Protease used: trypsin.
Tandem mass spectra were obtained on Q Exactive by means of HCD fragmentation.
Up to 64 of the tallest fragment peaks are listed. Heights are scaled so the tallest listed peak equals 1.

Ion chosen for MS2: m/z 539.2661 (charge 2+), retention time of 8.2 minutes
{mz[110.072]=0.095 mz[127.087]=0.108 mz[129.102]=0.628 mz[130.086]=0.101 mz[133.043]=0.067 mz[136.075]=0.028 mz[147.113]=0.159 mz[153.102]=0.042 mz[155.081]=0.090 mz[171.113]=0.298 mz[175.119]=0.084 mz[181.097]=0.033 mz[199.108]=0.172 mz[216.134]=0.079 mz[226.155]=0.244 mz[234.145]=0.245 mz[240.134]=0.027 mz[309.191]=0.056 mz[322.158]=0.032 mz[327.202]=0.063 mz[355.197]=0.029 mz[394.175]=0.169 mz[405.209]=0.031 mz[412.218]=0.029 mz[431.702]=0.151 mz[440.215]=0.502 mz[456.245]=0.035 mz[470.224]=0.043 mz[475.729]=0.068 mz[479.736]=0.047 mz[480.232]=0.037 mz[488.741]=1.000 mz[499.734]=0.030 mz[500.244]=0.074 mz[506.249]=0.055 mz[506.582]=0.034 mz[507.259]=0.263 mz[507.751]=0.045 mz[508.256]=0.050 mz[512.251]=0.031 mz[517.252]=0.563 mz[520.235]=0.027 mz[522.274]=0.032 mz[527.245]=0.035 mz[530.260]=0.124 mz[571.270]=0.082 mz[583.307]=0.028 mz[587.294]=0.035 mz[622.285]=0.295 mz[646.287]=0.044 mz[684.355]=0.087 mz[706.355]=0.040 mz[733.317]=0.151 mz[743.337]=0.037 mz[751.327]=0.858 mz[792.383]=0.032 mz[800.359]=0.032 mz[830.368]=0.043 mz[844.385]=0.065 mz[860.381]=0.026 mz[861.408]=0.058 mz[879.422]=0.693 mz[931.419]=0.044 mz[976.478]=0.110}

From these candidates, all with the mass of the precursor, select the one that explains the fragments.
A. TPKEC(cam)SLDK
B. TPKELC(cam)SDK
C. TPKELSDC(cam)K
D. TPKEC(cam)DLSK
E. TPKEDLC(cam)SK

Candidate E. In terms of matched b and y ions, the counts are 11 for A, 11 for B, 11 for C, 13 for D and 17 for E.

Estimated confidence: very high, 99%
Matched peaks: y1+ 147.113, y2+ 234.145, y3+ 394.175, y4+ 507.259, y5+ 622.285, y6+ 751.327, y7+ 879.422, y7++ 440.215, y8+ 976.478, y8++ 488.741, b2+ 199.108, b3+ 327.202, b4+ 456.245, b5+ 571.270, b6+ 684.355, b7+ 844.385, b8+ 931.419, y1-H2O+ 129.102, y1-NH3+ 130.086, y2-H2O+ 216.134, y6-H2O+ 733.317, y7-H2O+ 861.408, y7-NH3++ 431.702, y8-H2O++ 479.736, y8-NH3++ 480.232, b2-H2O+ 181.097, b3-H2O+ 309.191, a2+ 171.113, p-H2O++ 530.260, PK internal 226.155, PKE internal 355.197, PKED internal 470.224, PKEDL internal 583.307, PKEDLC(cam) internal 743.337, imm. C(cam) 133.043